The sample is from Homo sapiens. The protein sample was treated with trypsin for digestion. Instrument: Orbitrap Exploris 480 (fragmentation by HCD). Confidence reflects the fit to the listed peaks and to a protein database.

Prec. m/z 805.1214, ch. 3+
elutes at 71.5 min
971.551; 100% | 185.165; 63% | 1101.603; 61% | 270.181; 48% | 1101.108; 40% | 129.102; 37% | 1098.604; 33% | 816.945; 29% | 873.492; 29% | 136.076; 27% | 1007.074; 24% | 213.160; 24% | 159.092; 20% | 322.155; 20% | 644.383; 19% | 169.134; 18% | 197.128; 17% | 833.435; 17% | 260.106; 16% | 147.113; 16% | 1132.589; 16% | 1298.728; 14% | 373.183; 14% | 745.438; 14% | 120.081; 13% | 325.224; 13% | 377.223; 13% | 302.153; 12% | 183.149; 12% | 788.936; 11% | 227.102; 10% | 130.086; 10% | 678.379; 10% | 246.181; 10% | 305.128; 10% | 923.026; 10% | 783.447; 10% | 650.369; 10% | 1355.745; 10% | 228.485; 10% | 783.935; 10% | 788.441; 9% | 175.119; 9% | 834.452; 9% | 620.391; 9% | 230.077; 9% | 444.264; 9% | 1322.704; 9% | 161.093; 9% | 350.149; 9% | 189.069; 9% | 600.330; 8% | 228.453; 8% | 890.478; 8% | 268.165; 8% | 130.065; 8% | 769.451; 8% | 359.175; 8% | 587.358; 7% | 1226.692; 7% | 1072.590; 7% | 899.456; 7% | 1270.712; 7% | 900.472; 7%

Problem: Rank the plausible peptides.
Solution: VLGMAPVLGPRPPQEQVGPLMVK - 99%

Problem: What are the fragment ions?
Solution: 971.551: y18²⁺, 185.165: a2, 1101.603: y21²⁺ 13C, 270.181: b3, 1101.108: y21²⁺, 129.102: y1-H2O, 816.945: y15²⁺, 873.492: y16²⁺, 1007.074: y19²⁺, 213.160: b2, 644.383: y6, 169.134: internal-PV-CO, 197.128: internal-PV, 260.106: internal-GMA, 147.113: y1, 377.223: y3, 302.153: internal-LGM, 788.936: y14²⁺ 13C, 130.086: y1-NH3, 246.181: y2, 923.026: y17²⁺, 650.369: b7-H2O, 788.441: y14²⁺, 620.391: internal-PVLGPR, 1322.704: y12, 189.069: internal-GM, 268.165: internal-APV, 587.358: y5, 1072.590: y20²⁺

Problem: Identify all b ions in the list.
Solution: b2 and b3.

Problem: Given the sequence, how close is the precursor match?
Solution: By calculation the m/z is 805.1201, which means an error of +1.6 ppm.